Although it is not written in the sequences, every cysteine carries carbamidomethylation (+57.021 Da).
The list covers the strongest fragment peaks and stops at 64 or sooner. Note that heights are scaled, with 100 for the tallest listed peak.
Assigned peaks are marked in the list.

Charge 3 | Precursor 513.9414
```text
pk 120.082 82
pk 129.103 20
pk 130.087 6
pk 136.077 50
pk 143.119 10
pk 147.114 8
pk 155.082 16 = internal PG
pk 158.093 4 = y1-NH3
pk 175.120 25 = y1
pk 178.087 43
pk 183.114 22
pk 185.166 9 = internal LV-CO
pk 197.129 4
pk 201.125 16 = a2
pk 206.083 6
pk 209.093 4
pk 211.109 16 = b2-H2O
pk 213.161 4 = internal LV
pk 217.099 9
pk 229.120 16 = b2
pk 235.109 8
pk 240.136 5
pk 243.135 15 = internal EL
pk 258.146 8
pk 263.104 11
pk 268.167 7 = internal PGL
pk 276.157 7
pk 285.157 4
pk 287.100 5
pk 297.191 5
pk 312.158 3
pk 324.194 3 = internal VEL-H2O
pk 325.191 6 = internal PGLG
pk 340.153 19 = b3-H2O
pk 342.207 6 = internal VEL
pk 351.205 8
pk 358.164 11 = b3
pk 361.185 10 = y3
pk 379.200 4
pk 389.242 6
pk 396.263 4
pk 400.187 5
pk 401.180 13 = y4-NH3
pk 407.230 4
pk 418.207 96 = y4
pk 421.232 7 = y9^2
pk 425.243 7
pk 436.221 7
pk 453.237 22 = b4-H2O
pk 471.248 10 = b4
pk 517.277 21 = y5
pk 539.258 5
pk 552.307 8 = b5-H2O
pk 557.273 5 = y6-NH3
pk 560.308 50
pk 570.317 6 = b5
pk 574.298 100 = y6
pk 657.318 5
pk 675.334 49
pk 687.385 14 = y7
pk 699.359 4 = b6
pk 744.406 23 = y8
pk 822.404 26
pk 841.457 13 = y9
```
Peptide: EVELVEPGLGVGGER (99%)
Mods: none; Elemental formula: C66H110N18O24; Matched intensity: 51%; Taxon: Homo sapiens; Measured neutral mass: 1538.802 Da

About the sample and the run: The sample under study is from Homo sapiens. The fragments were produced by HCD.